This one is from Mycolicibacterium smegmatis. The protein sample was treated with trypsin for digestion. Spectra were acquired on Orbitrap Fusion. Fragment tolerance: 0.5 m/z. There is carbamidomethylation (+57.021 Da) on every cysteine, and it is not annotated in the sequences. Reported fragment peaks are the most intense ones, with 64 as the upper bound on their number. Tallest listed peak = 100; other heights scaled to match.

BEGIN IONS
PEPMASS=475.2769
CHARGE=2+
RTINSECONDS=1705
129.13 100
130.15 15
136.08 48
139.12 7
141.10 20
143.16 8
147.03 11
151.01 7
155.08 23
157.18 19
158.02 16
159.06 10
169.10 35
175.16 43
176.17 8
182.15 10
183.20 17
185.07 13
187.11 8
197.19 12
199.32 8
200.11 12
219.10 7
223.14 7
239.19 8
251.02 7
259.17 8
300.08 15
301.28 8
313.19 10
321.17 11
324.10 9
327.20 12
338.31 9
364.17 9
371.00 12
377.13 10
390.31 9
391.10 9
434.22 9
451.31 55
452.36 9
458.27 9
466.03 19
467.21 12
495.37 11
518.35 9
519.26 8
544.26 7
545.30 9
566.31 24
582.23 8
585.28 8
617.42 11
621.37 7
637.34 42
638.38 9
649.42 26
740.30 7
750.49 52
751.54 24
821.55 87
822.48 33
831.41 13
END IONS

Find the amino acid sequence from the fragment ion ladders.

Precursor record: m/z 475.2769 | charge 2+ | neutral mass 948.539 Da.

The y series goes from the C-terminus, and its starting value is water plus a proton (19.018):
y1 175.16: +156.14 = R
y2 338.31: +163.15 = Y
y3 451.31: +113.00 = L/I
y4 566.31: +115.00 = D
y5 637.34: +71.03 = A
y6 750.49: +113.15 = L/I
y7 821.55: +71.06 = A
Last y ion to MH+: 128.00 = K/Q

Here is the b series, read from the N-terminus and starting from a proton (1.007):
b2 200.11: +199.10 = perhaps A + K/Q (order unknown)
b3 313.19: +113.08 = L/I

The sequence assigned to this spectrum is KALADIYR, and its computed mass is 948.539 Da. Telling L from I or K from Q takes more than these masses.

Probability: 99%
Peak labels: 175.16 y1+ | 338.31 y2+ | 451.31 y3+ | 566.31 y4+ | 637.34 y5+ | 750.49 y6+ | 821.55 y7+ | 200.11 b2+ | 313.19 b3+ | 157.18 y1-H2O+ | 321.17 y2-NH3+ | 182.15 b2-H2O+ | 183.20 b2-NH3+ | 136.08 Y immonium | 452.36 y3+ M+1 | 638.38 y5+ M+1 | 751.54 y6+ M+1 | 822.48 y7+ M+1